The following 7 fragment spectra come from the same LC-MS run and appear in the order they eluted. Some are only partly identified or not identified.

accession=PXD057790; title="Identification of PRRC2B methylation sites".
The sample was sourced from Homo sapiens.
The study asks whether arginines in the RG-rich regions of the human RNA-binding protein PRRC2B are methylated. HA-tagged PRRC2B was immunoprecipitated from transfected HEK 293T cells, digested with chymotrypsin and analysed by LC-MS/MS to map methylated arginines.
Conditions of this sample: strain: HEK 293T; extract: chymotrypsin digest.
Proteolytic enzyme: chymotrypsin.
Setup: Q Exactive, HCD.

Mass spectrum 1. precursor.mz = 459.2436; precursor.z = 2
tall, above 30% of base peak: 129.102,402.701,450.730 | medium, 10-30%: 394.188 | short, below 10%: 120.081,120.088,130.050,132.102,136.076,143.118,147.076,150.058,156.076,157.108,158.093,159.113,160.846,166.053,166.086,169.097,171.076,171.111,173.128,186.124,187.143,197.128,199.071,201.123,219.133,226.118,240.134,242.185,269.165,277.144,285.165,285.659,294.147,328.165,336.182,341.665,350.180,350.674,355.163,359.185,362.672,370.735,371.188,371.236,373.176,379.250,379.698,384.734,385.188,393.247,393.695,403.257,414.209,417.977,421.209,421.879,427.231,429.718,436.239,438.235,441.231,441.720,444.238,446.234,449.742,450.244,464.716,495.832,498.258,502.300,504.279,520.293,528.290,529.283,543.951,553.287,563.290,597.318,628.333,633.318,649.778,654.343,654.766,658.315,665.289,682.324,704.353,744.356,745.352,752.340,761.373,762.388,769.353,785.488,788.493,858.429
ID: RQERESL (95%)
Mass error: +0.0 ppm; Source protein: Protein PRRC2B (PRRC2B, Q5JSZ5); Precursor neutral mass: 916.473 Da
Identified fragments:
132.102: y_1
219.133: y_2
504.279: y_4
633.318: y_5
761.373: y_6
285.165: b_2
414.209: b_3
285.659: b_4++
350.180: b_5++
393.695: b_6++
201.123: y_2-H2O
744.356: y_6-NH3
553.287: b_4-NH3
277.144: b_4-NH3++
682.324: b_5-NH3
341.665: b_5-NH3++
769.353: b_6-NH3
385.188: b_6-NH3++
450.244: precursor-H2O++
450.730: precursor-NH3++

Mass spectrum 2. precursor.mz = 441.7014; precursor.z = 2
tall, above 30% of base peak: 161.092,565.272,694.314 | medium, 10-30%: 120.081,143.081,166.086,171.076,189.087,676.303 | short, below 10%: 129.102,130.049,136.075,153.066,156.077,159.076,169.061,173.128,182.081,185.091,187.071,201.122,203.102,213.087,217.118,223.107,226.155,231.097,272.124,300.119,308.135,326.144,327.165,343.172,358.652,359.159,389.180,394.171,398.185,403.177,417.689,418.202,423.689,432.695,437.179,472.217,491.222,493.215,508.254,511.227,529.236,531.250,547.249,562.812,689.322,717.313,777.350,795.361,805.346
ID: STEGREGF (99%)
Mass error: +0.4 ppm; Source protein: Heterogeneous nuclear ribonucleoprotein H2 (HNRNPH2, P55795); Precursor neutral mass: 881.388 Da
Identified fragments:
166.086: y_1
223.107: y_2
508.254: y_4
565.272: y_5
694.314: y_6
795.361: y_7
398.185: y_7++
189.087: b_2
531.250: b_5
717.313: b_7
359.159: b_7++
491.222: y_4-NH3
676.303: y_6-H2O
777.350: y_7-H2O
389.180: y_7-H2O++
171.076: b_2-H2O
300.119: b_3-H2O
161.092: a_2
689.322: a_7
432.695: precursor-H2O++
159.076: internal EG-CO
169.061: internal EG-H2O
187.071: internal EG
203.102: internal TE-CO
213.087: internal TE-H2O
231.097: internal TE
343.172: internal EGR
472.217: internal EGRE
120.081: imm F

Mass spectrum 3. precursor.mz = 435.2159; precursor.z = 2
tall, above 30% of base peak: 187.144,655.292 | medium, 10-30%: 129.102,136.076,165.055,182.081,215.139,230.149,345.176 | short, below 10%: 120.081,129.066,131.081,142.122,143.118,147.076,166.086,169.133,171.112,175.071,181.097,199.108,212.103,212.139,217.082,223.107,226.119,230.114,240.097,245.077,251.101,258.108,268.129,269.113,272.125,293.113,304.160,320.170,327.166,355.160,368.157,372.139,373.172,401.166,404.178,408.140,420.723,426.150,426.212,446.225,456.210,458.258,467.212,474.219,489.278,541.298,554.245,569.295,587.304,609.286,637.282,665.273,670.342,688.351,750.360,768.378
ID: TLTKDEY (95%)
Mass error: -0.7 ppm; Precursor neutral mass: 868.417 Da
Identified fragments:
182.081: y_1
426.150: y_3
554.245: y_4
655.292: y_5
768.378: y_6
215.139: b_2
688.351: b_6
293.113: y_2-H2O
408.140: y_3-H2O
269.113: y_4-NH3++
637.282: y_5-H2O
750.360: y_6-H2O
541.298: b_5-H2O
670.342: b_6-H2O
187.144: a_2
426.212: precursor-H2O++
212.139: internal TK-H2O
217.082: internal DE-CO
230.149: internal TK
245.077: internal DE
327.166: internal TKD-H2O
345.176: internal TKD
355.160: internal KDE-H2O
373.172: internal KDE
458.258: internal LTKD
474.219: internal TKDE
136.076: imm Y

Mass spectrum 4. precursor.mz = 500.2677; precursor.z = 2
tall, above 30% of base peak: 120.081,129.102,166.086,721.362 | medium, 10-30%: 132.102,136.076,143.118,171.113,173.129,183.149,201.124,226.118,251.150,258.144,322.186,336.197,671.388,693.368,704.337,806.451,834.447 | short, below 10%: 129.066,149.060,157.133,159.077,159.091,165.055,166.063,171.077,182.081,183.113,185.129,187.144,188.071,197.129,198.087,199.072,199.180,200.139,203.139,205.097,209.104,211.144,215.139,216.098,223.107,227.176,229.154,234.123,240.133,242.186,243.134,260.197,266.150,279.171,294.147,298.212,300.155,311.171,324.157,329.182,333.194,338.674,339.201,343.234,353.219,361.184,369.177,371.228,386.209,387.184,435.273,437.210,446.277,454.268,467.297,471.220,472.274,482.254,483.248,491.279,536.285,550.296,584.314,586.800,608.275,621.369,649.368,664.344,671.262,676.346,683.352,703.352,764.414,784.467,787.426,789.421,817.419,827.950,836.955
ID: IHALDNGLF (98%)
Mass error: +2.3 ppm; Source protein: Protein FRG1 (FRG1, Q14331); Precursor neutral mass: 998.521 Da
Identified fragments:
166.086: y_1
279.171: y_2
336.197: y_3
251.150: b_2
322.186: b_3
435.273: b_4
550.296: b_5
664.344: b_6
721.362: b_7
361.184: b_7++
834.447: b_8
324.157: b_6-NH3++
703.352: b_7-H2O
704.337: b_7-NH3
817.419: b_8-NH3
693.368: a_7
806.451: a_8
143.118: internal GL-CO
157.133: internal AL-CO
171.113: internal GL
185.129: internal AL
209.104: internal HA
300.155: internal ALD
120.081: imm F

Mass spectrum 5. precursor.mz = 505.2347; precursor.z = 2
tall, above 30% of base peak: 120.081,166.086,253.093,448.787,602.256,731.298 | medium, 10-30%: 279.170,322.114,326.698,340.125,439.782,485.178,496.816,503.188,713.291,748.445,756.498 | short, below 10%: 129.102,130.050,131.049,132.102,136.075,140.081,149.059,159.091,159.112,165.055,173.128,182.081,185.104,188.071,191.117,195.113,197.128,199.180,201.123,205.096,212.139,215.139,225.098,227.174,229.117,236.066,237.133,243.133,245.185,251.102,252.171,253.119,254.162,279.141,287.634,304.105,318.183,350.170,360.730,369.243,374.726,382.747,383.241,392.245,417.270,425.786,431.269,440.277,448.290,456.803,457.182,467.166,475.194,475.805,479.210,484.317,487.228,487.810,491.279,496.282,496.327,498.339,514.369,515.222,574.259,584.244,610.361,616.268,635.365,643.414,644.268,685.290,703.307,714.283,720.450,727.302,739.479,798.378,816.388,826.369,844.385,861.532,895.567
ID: DHSYVELF (95%)
Mass error: -0.4 ppm; Source protein: Heterogeneous nuclear ribonucleoprotein H2 (HNRNPH2, P55795); Precursor neutral mass: 1008.455 Da
Identified fragments:
166.086: y_1
279.170: y_2
253.093: b_2
340.125: b_3
503.188: b_4
602.256: b_5
731.298: b_6
844.385: b_7
322.114: b_3-H2O
485.178: b_4-H2O
584.244: b_5-H2O
713.291: b_6-H2O
826.369: b_7-H2O
225.098: a_2
475.194: a_4
574.259: a_5
703.307: a_6
816.388: a_7
201.123: internal VE-CO
215.139: internal EL-CO
229.117: internal VE
243.133: internal EL
251.102: internal SY
350.170: internal SYV
479.210: internal SYVE
487.228: internal HSYV
120.081: imm F
136.075: imm Y

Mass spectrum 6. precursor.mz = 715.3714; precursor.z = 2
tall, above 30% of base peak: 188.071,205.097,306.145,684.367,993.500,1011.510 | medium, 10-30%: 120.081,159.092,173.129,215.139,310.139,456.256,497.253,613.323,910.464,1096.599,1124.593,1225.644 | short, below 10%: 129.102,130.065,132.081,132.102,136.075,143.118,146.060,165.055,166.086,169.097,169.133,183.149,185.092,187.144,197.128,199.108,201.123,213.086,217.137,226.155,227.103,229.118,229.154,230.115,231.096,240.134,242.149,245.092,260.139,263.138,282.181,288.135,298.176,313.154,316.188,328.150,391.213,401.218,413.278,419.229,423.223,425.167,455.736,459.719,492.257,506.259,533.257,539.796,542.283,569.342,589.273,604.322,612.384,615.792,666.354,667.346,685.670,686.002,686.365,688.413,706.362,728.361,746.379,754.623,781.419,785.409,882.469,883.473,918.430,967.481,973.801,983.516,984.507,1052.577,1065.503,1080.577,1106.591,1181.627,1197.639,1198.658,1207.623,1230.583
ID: ARLDIDPETITW (99%)
Mass error: +2.3 ppm; Source protein: C-1-tetrahydrofolate synthase, cytoplasmic (MTHFD1, P11586); Precursor neutral mass: 1428.728 Da
Identified fragments:
205.097: y_1
306.145: y_2
419.229: y_3
746.379: y_6
456.256: b_4
569.342: b_5
684.367: b_6
781.419: b_7
391.213: b_7++
910.464: b_8
455.736: b_8++
1011.510: b_9
506.259: b_9++
1124.593: b_10
1225.644: b_11
613.323: b_11++
288.135: y_2-H2O
401.218: y_3-H2O
728.361: y_6-H2O
666.354: b_6-H2O
667.346: b_6-NH3
993.500: b_9-H2O
497.253: b_9-H2O++
1106.591: b_10-H2O
1207.623: b_11-H2O
604.322: b_11-H2O++
882.469: a_8
983.516: a_9
1096.599: a_10
1197.639: a_11
706.362: precursor-H2O++
185.092: internal DP-CO
187.144: internal TI-CO
197.128: internal TI-H2O
199.108: internal PE-CO
201.123: internal LD-CO
213.086: internal DP
215.139: internal TI
227.103: internal PE
229.118: internal LD
231.096: internal ET
298.176: internal TIT-H2O
310.139: internal PET-H2O
316.188: internal TIT
328.150: internal PET
542.283: internal PETIT
159.092: imm W
883.473: a_8 M+1

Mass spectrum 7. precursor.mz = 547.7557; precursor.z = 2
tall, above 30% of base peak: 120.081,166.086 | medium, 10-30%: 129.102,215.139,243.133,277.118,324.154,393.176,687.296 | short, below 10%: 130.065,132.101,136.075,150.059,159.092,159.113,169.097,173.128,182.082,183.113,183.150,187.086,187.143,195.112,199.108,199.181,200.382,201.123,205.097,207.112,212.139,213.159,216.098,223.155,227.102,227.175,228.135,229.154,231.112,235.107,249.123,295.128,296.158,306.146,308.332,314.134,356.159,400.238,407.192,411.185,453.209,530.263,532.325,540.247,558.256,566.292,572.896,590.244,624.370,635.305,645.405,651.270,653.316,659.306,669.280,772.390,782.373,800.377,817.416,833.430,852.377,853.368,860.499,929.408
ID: IEPPESFEF (75%)
Precursor neutral mass: 1093.497 Da
Identified fragments:
166.086: y_1
295.128: y_2
852.377: y_7
243.133: b_2
566.292: b_5
653.316: b_6
800.377: b_7
929.408: b_8
277.118: y_2-H2O
635.305: b_6-H2O
782.373: b_7-H2O
215.139: a_2
772.390: a_7
195.112: internal PP
199.108: internal EP-CO
207.112: internal SF-CO
227.102: internal EP
235.107: internal SF
306.146: internal EPP-H2O
314.134: internal PES
324.154: internal EPP
411.185: internal PPES
558.256: internal PPESF
590.244: internal PESFE
687.296: internal PPESFE
120.081: imm F